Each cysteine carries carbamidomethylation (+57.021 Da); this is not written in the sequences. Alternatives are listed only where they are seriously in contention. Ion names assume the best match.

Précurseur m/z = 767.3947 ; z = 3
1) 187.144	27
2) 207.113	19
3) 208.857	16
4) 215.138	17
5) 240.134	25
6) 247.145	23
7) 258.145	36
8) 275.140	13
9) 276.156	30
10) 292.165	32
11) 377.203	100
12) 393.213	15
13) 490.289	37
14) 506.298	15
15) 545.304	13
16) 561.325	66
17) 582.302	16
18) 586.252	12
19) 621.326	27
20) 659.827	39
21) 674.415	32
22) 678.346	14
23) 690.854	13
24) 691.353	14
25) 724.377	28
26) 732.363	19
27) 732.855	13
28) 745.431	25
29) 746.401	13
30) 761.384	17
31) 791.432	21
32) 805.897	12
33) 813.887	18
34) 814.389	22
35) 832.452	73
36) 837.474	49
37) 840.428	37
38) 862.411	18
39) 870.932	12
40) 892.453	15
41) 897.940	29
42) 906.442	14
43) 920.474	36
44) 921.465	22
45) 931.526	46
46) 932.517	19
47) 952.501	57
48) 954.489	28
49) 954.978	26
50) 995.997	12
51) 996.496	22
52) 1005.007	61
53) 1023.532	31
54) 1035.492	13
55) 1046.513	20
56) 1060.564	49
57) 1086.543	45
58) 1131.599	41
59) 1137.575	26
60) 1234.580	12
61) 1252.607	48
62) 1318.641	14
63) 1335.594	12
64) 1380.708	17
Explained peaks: 377.203: y3 | 561.325: y5 | 1005.007: y18^2+ | 952.501: y8 | 837.474: y7 | 1252.607: y11 | 1086.543: y19^2+ | 840.428: y15^2+ | 490.289: y4 | 258.145: y2-H2O | 920.474: b8 | 674.415: y6 | 292.165: b2 | 1023.532: y9 | 276.156: y2 | 897.940: y16^2+ | 954.489: y17^2+ | 187.144: internal TI-CO | 621.326: b5 | 1137.575: y10 | 814.389: b14^2+ M+1 | 996.496: y18-NH3^2+ | 791.432: b7 | 732.363: b13^2+ | 813.887: b14^2+ | 761.384: precursor-H2O^3+ | 215.138: internal TI | 1380.708: y12 | 582.302: b10^2+ | 506.298: b4 | 393.213: b3 | 678.346: b6 | 691.353: y12^2+ M+1 | 690.854: y12^2+ | 275.140: b2-NH3 | 995.997: y18-H2O^2+
Top candidate: KYTIDGLEKDNADYIAITEK
Reliability: high, 99%
PTMs: none
Chemical formula: C102H162N24O36
Monoisotopic mass: 2299.1584 Da
Precursor mass error: +1.7 ppm
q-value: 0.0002
Protein: Uncharacterized protein (pdam_00001018, A0A3M6T619)
Residues: 2276-2295
Neutral mass: 2299.162 Da
Stretches of unproven order: E19-K20

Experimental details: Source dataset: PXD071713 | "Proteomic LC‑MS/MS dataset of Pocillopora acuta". The sample originates from Pocillopora acuta. The sample: material: whole larvae (pool of 10); time: planula larva. Protease: trypsin. The spectra come from Q Exactive HF, and fragmentation was by HCD.